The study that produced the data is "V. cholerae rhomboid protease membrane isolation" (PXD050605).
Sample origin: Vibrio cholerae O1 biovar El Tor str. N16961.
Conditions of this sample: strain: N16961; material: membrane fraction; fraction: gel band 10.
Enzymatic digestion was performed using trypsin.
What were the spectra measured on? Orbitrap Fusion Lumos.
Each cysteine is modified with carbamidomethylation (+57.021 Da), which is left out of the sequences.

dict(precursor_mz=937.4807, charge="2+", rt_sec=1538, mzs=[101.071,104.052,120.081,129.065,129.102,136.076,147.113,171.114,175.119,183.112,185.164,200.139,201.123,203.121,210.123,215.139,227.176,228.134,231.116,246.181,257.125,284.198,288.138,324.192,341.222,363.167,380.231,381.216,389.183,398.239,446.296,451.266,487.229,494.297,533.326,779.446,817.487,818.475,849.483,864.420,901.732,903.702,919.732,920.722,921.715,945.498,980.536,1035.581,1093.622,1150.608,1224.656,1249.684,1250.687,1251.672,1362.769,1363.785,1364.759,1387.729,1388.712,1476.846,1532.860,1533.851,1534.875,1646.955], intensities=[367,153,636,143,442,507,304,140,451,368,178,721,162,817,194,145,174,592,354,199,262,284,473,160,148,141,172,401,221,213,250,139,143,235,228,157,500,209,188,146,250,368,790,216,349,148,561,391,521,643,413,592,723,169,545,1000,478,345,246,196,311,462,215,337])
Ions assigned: a2 (203.121); y9 (980.536); y10 (1093.622); imm. Y (136.076); y8 (817.487); b3 (288.138); y1-H2O (129.102); y11 (1224.656); imm. Q (101.071); b2 (231.116); y12 (1387.729); y1 (147.113); internal-GAQ (257.125); y4 (446.296); y5 (533.326); y2 (246.181); imm. M (104.052); b5 (487.229); internal-AQY (363.167)
Putative IDs:
- MVGAQYMLYGNLSSIVK | 99%
Modifications: none
Elemental formula: C84H136N20O24S2
Monoisotopic mass: 1872.9478 Da
Share of listed intensity explained: 32%
Backbone bonds with an ion: 11 of 16
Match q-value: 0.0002
Taxon: Vibrio cholerae
Precursor neutral mass: 1872.947 Da
Residues the ladder does not order: M1-V2, A4-Q5, G10-L12, S14-I15
Looks chimeric with: QVIGILVDSVAEVVYLR (2+, m/z 937.04): y1 (175.119); b2 (228.134); b4 (398.239); y3 (451.266); y7 (849.483); y9 (1035.581); y10 (1150.608); y14 (1532.860)